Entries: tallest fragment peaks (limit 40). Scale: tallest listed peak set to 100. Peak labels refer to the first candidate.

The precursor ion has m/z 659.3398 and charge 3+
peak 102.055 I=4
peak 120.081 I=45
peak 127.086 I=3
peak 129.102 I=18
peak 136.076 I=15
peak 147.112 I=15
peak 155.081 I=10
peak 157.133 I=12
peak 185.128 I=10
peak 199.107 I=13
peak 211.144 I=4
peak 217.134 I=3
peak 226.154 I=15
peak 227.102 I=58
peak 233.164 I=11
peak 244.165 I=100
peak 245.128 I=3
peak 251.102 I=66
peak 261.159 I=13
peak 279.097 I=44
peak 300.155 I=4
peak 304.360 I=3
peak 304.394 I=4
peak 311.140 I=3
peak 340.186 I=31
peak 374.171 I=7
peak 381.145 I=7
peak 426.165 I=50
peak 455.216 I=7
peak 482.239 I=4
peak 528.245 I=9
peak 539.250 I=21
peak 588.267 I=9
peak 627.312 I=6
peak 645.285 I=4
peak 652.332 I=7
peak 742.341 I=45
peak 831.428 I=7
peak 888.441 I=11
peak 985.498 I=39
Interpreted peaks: 147.112 [y1] | 244.165 [y2] | 831.428 [y7] | 888.441 [y8] | 985.498 [y9] | 279.097 [b2] | 426.165 [b3] | 539.250 [b4] | 652.332 [b5] | 129.102 [y1-H2O] | 226.154 [y2-H2O] | 251.102 [a2] | 127.086 [int PG-CO] | 155.081 [int PG] | 199.107 [int PE-CO] | 211.144 [int LP] | 217.134 [int PF-CO] | 227.102 [int PE] | 233.164 [int FI-CO] | 245.128 [int PF] | 261.159 [int FI] | 311.140 [int YF] | 340.186 [int LPE] | 374.171 [int PFE] | 528.245 [int PGPFE] | 588.267 [int PFEVD] | 627.312 [int PGPFEV] | 102.055 [immonium E] | 120.081 [immonium F] | 136.076 [immonium Y]
Proposed peptides:
1. DYFILPELPGPFEVDPK (confident)
PTMs: none | Formula: C96H138N18O27 | Error: -0.2 ppm | Matched intensity: 87% | Cleavages seen: 9 of 16 | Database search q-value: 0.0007

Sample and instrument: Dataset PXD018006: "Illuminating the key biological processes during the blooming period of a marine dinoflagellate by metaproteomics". This sample is of Prorocentrum donghaiense origin. The sample: material: cells (field phytoplankton); setting: coastal sea, dinoflagellate bloom area; extract: tryptic peptides, high-pH reversed-phase fraction. The proteins underwent trypsin digestion. Precursors were fragmented using HCD; instrument: Q Exactive HF.